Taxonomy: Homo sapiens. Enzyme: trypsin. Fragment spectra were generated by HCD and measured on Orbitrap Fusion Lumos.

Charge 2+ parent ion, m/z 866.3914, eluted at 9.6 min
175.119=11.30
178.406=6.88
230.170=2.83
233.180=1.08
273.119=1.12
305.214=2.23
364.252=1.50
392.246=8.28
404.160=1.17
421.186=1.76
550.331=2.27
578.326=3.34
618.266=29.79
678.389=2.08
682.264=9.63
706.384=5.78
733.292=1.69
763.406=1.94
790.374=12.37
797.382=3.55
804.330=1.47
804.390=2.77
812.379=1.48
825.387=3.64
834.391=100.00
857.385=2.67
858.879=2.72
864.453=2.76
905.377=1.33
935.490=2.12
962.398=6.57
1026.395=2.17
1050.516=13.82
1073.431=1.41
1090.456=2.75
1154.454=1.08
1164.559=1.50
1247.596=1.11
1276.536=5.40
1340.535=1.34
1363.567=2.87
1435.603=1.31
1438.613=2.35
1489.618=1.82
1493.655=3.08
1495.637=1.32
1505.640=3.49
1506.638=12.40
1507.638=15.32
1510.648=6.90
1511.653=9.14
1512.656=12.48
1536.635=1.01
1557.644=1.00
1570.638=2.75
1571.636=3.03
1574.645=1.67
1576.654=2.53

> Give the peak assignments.
mz,ion
834.391,precursor-CH4SO++
618.266,y6-CH4SO+
1050.516,b7+
175.119,y1+
682.264,y6+
392.246,b1+
962.398,y10-CH4SO+
706.384,b3+
1276.536,y12-CH4SO+
578.326,b2+
1493.655,b12-CH4SO+
864.453,b5+
1090.456,y11-CH4SO+
857.385,precursor-H2O++
550.331,a2+
305.214,whole tag
1026.395,y10+
935.490,b6+
678.389,a3+
763.406,b4+
421.186,y3+
733.292,y7-CH4SO+
1164.559,b9+
364.252,a1+
804.330,y8-CH4SO+
1340.535,y12+
905.377,y9-CH4SO+
404.160,y3-NH3+
273.119,y2-NH3+
1247.596,b10-CH4SO+
1154.454,y11+

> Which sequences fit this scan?
  [TMTpro]-SWQGTADGGM[Oxidation]MDR (firm, 98%)

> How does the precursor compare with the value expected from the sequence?
Referenced to the computed m/z of 866.3911, the error is +0.3 ppm.